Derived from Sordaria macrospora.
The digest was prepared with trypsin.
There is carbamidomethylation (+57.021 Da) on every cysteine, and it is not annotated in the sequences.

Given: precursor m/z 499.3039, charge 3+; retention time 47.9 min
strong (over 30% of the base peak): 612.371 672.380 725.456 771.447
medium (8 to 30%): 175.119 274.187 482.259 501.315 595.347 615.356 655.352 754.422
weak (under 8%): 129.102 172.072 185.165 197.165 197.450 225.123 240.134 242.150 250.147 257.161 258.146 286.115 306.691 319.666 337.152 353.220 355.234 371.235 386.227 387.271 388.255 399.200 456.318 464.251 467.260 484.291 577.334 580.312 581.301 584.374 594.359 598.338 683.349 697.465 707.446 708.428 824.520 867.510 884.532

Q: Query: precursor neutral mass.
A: M = (m/z − 1.00728) × 3 = 1494.890 Da.

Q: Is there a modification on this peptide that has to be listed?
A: The answer is no.

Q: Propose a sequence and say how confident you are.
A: {"KELQLLVGNNIVR": "99%"}

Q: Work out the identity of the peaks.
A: 172.07 internal GN | 175.12 y1 | 240.13 b2-H2O | 242.15 internal LQ | 250.15 b4++ | 257.16 y2-NH3 | 258.15 b2 | 274.19 y2 | 286.12 internal GNN | 306.69 b5++ | 353.22 b3-H2O | 355.23 internal LQL | 386.23 y7++ | 387.27 y3 | 399.20 internal GNNI | 482.26 b4-NH3 | 484.29 y4-NH3 | 501.32 y4 | 584.37 a5 | 594.36 b5-H2O | 595.35 b5-NH3 | 612.37 b5 | 615.36 y5 | 655.35 y6-NH3 | 672.38 y6 | 697.47 a6 | 707.45 b6-H2O | 708.43 b6-NH3 | 725.46 b6 | 754.42 y7-NH3 | 771.45 y7 | 824.52 b7 | 867.51 y8-NH3 | 884.53 y8